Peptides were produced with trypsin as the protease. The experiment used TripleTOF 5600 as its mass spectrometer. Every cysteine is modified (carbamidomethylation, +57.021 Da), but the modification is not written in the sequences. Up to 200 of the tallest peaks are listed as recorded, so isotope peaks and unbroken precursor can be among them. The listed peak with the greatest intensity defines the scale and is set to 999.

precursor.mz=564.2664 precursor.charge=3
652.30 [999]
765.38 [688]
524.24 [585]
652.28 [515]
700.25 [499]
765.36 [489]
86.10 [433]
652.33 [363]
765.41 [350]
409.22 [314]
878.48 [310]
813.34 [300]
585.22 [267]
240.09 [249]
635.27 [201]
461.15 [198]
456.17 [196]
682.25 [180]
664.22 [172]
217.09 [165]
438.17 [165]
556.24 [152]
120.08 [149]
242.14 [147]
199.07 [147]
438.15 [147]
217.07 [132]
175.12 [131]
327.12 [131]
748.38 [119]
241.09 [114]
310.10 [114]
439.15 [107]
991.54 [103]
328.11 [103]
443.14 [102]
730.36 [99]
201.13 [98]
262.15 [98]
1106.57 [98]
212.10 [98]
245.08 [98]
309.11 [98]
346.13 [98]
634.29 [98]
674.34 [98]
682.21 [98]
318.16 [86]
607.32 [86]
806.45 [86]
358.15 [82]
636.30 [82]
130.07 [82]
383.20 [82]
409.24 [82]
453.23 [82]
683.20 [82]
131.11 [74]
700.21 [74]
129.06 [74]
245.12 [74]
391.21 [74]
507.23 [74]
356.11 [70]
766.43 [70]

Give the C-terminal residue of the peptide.
R (arginine).

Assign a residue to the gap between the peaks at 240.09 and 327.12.
With a residue mass of 87.03, serine (S) matches the gap of 87.03.

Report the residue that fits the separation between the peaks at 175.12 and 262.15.
The distance between the peaks is 87.03, which fits the residue mass of serine (S), 87.03.

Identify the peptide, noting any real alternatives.
(-17.03)-QQSEEDLLLQDFSR
Confidence: very high

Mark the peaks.
- 86.10: imm. L/I
- 120.08: imm. F
- 175.12: y1
- 212.10: a2
- 240.09: b2
- 245.12: y2-NH3
- 262.15: y2
- 309.11: b3-H2O
- 310.10: b3-NH3
- 327.12: b3
- 383.20: y6^2
- 391.21: y3-H2O
- 409.22: y3
- 438.15: b4-H2O
- 456.17: b4
- 461.15: internal SEED
- 507.23: y4-NH3
- 524.24: y4
- 585.22: b5
- 634.29: y5-H2O
- 635.27: y5-NH3
- 652.30: y5
- 700.25: b6
- 765.38: y6
- 878.48: y7
- 991.54: y8
- 1106.57: y9

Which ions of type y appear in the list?
y1, y2, y3, y4, y5, y6, y7, y8 and y9.